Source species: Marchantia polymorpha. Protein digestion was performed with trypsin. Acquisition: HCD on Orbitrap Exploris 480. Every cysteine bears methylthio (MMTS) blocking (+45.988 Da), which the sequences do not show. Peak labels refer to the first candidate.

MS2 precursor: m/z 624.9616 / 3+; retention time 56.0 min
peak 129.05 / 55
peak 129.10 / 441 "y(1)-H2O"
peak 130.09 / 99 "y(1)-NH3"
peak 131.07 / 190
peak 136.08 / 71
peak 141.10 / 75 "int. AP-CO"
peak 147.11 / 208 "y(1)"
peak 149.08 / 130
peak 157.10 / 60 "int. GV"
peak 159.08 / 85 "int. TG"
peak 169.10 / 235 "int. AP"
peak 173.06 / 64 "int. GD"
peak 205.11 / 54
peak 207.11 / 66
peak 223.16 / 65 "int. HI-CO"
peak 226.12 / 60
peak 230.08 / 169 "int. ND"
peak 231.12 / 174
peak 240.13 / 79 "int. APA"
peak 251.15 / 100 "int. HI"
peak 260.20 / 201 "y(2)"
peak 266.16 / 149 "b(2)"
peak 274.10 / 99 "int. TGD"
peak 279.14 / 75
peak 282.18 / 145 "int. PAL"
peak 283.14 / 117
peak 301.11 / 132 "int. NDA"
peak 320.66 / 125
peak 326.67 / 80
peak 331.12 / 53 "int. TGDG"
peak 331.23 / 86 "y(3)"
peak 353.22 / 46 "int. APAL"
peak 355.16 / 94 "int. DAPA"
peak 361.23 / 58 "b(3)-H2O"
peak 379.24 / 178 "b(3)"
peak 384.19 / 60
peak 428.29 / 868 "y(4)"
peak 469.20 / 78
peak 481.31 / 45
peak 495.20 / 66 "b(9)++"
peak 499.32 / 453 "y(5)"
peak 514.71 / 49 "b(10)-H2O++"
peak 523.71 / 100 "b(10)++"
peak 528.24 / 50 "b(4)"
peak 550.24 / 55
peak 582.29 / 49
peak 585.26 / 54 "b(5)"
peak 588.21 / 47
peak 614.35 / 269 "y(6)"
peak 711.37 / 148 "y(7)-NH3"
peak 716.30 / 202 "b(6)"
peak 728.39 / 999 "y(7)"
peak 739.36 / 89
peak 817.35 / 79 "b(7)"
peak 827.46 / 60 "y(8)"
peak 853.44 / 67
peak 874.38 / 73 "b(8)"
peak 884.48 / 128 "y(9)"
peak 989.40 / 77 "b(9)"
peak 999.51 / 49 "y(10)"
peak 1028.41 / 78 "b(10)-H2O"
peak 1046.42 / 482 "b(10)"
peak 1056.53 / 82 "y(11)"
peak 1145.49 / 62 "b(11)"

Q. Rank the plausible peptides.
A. KHICGMTGDGVNDAPALK
Posterior probability: 0.99
Runners-up: none